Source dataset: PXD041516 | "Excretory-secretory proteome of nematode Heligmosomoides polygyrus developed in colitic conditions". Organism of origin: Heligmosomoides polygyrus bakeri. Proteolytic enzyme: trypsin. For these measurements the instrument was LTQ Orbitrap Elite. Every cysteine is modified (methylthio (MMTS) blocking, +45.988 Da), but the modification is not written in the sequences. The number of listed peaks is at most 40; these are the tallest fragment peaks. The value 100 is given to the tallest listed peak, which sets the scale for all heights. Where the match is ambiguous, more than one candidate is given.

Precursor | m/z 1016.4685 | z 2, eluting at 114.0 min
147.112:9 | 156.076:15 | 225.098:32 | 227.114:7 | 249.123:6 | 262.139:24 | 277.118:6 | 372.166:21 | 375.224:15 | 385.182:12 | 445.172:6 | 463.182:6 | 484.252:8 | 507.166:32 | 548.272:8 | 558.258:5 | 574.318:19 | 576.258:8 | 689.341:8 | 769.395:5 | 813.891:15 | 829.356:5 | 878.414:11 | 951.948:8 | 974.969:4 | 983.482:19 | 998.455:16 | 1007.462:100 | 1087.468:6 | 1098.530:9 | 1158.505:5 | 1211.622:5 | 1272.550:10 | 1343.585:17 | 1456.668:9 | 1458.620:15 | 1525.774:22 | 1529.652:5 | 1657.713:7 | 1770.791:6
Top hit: EFEGLLANAGSMTDAQIDK and a sodium ion in place of a proton (+21.982 Da), position not fixed by the fragments (prob. 0.90)
From protein: DUF148 domain-containing protein (HPBE_LOCUS24191, A0A183GNC2) | Measured neutral mass: 2030.922 Da
Peaks accounted for: y1+ at 147.11, a2+ at 249.12, y2+ at 262.14, b2+ at 277.12, y3+ at 375.22, b4-H2O+ at 445.17, b4+ at 463.18, b5-H2O+ at 558.26, y5+ at 574.32, y16++ at 813.89, y17++ at 878.41, y18++ at 951.95, p-H2O++ at 1007.46, y10+ at 1087.47, y11+ at 1158.51, y12+ at 1272.55, y13+ at 1343.59, y14+ at 1456.67, b14+ at 1458.62, b15+ at 1529.65, b16+ at 1657.71, b17+ at 1770.79